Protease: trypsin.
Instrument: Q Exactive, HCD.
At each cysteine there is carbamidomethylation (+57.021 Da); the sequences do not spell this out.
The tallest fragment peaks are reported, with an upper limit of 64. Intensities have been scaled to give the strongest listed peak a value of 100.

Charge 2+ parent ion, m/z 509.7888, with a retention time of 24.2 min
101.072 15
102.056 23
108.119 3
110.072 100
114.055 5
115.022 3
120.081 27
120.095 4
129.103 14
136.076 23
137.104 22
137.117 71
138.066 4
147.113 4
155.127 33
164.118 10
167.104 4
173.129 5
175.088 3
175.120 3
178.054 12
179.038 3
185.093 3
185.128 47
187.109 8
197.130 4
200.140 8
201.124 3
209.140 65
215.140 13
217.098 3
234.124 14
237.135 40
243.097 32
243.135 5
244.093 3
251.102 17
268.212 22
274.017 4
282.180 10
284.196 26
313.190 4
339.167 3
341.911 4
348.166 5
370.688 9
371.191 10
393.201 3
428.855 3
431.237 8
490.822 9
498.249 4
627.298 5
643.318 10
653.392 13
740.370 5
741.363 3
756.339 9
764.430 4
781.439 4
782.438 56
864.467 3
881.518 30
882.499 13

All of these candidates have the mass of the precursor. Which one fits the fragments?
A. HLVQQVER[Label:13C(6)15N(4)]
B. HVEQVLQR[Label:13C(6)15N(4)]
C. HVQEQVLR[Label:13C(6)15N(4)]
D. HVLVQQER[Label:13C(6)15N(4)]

B (HVEQVLQR[Label:13C(6)15N(4)]).

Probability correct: 0.99
Matched peaks:
  110.072 H immonium
  209.140 a2+
  782.438 y6+
  185.128 y1+
  237.135 b2+
  881.518 y7+
  102.056 E immonium
  101.072 Q immonium
  653.392 y5+
  348.166 b3-H2O+
  764.430 y6-H2O+
  313.190 y2+
  864.467 y7-NH3+